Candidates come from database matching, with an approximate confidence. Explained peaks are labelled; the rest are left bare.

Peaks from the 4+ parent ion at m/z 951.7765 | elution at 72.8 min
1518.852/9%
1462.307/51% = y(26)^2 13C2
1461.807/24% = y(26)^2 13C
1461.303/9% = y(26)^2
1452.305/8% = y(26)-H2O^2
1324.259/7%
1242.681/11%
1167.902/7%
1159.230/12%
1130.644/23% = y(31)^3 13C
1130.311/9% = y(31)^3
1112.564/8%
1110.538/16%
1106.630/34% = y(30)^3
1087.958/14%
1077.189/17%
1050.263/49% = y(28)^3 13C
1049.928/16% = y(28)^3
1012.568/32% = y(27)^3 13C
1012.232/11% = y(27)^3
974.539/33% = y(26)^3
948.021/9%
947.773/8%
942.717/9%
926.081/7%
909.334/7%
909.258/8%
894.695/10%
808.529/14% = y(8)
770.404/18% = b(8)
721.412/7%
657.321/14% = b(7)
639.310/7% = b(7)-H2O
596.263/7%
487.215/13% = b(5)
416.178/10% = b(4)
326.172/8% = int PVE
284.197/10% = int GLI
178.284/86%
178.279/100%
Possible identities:
* TADQAGLIIPVEISVYEDRSFTFITKTPPAAVLLK	60%
Measured neutral mass: 3803.077 Da

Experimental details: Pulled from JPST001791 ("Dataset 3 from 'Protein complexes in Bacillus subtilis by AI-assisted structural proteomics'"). The origin of the sample is Bacillus subtilis subsp. subtilis str. 168. Sample conditions: strain: 168; material: cells, soluble proteome; treatment: in-cell crosslinking with DSSO; extract: crosslinked peptides enriched by cation exchange and size exclusion chromatography. Protease for the digest: trypsin. The instrument was Orbitrap Fusion Lumos.